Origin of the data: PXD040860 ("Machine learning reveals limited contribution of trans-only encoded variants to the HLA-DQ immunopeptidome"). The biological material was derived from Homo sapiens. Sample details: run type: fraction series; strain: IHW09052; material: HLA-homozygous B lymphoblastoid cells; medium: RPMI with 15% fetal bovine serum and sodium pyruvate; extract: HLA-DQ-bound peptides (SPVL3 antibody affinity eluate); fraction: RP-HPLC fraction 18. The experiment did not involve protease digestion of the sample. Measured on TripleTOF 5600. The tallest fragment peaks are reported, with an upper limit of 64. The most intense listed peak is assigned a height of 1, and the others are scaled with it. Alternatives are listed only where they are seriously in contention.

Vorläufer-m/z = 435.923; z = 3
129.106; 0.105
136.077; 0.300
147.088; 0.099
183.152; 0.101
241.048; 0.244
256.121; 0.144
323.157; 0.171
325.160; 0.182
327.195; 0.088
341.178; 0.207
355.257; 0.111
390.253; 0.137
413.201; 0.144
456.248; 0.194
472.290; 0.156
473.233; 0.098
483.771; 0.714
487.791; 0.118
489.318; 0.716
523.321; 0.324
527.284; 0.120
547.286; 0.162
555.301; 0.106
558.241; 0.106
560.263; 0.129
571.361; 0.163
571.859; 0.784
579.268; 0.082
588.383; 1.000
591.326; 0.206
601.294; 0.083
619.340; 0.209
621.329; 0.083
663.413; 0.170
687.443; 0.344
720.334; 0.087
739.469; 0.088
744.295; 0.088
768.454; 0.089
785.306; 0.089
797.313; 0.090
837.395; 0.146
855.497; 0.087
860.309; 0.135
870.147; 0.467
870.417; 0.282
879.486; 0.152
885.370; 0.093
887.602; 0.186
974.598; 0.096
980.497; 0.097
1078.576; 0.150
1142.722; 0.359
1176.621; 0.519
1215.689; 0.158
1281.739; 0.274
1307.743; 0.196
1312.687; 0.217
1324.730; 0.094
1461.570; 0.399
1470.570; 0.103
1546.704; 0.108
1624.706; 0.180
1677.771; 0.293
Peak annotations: 588.383 = y5+; 571.859 = y11++; 489.318 = y4+; 1142.722 = y11+; 687.443 = y6+; 523.321 = y10++; 136.077 = Y immonium; 456.248 = PASSL internal; 887.602 = y8+; 571.361 = y5-NH3+; 472.290 = y4-NH3+; 390.253 = y3+; 487.791 = y9++; 129.106 = y1-H2O+; 974.598 = y9+; 601.294 = b6-H2O+
Shortlist:
  YPASSLVVVRSK (prob. 0.99)
Modifications: none
Chemical formula: C59H100N16O17
Share of listed intensity explained: 38%
Cleavages seen: 8 of 11
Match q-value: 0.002
Taxon: Homo sapiens
Neutral mass: 1304.747 Da